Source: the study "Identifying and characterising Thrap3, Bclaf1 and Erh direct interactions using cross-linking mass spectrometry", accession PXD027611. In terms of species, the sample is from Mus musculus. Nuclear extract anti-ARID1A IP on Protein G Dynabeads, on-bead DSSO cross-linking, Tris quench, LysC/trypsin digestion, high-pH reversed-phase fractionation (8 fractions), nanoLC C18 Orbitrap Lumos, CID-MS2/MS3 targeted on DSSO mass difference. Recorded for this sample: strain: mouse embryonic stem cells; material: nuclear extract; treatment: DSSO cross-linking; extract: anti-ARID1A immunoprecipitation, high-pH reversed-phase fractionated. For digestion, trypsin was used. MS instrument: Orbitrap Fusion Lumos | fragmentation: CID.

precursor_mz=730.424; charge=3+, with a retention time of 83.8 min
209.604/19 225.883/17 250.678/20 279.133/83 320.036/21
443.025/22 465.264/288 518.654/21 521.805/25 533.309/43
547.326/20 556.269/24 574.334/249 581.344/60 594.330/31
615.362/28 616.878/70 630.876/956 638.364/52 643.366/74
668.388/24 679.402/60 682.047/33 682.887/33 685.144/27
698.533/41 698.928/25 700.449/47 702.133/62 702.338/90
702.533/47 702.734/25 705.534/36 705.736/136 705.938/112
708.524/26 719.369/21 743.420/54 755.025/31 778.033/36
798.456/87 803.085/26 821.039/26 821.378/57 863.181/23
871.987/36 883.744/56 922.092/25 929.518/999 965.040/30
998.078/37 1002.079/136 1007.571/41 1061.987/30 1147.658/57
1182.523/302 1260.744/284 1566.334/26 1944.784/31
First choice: LPPHLAVPPPGAIPPALHLNPA
Conf.: 60%
Observed mass: 2188.250 Da
Fragment annotation:
209.604/19[unassigned] 225.883/17[unassigned] 250.678/20[unassigned] 279.133/83[unassigned] 320.036/21[unassigned]
443.025/22[unassigned] 465.264/288[y9^2] 518.654/21[unassigned] 521.805/25[y10^2] 533.309/43[internal-PPPGAI]
547.326/20[unassigned] 556.269/24[unassigned] 574.334/249[b12^2] 581.344/60[unassigned] 594.330/31[unassigned]
615.362/28[internal-PPHLAV] 616.878/70[unassigned] 630.876/956[b13^2] 638.364/52[unassigned] 643.366/74[unassigned]
668.388/24[unassigned] 679.402/60[b14^2] 682.047/33[unassigned] 682.887/33[y14^2] 685.144/27[unassigned]
698.533/41[unassigned] 698.928/25[unassigned] 700.449/47[unassigned] 702.133/62[unassigned] 702.338/90[unassigned]
702.533/47[unassigned] 702.734/25[unassigned] 705.534/36[unassigned] 705.736/136[unassigned] 705.938/112[unassigned]
708.524/26[unassigned] 719.369/21[unassigned] 743.420/54[unassigned] 755.025/31[unassigned] 778.033/36[unassigned]
798.456/87[unassigned] 803.085/26[unassigned] 821.039/26[unassigned] 821.378/57[unassigned] 863.181/23[unassigned]
871.987/36[unassigned] 883.744/56[unassigned] 922.092/25[unassigned] 929.518/999[y9] 965.040/30[unassigned]
998.078/37[unassigned] 1002.079/136[b20^2] 1007.571/41[unassigned] 1061.987/30[unassigned] 1147.658/57[b12]
1182.523/302[unassigned] 1260.744/284[b13] 1566.334/26[unassigned] 1944.784/31[unassigned]